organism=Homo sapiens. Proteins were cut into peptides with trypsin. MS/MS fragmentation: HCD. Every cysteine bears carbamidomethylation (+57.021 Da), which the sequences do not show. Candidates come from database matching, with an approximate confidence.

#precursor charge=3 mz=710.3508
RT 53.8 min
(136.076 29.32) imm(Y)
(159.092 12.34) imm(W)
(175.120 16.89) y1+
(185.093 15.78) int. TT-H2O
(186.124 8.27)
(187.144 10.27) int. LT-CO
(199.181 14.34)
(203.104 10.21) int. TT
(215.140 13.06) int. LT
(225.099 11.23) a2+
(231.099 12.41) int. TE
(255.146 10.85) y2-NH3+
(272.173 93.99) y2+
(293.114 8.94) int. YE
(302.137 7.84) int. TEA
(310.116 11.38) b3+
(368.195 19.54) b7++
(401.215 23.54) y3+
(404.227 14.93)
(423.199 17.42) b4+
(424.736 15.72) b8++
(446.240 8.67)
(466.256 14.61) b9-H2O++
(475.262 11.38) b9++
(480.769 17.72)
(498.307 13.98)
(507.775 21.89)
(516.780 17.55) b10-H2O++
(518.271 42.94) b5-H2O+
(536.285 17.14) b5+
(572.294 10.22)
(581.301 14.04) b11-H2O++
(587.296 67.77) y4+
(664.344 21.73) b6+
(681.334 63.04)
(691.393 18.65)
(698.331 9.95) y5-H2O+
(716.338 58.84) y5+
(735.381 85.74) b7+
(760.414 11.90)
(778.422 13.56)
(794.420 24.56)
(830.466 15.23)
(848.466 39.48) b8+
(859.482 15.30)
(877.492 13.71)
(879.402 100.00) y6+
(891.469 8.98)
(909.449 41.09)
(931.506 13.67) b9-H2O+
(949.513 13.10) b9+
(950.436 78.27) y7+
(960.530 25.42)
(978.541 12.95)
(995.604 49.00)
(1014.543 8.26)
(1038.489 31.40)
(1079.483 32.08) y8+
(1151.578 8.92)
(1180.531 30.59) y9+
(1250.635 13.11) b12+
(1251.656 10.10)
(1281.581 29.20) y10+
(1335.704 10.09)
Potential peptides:
1) N[+0.9840]HGILQALTTEAYEWEPR - almost certain, 99%
Calculated mass: 2128.0225 Da | Share of listed intensity explained: 68% | From protein: ELMO domain-containing protein 3 (ELMOD3, Q96FG2) | Position in protein: 49-66 | Protein's organism: Homo sapiens | Observed mass: 2128.031 Da | Order not fixed by the main ion series: N1-G3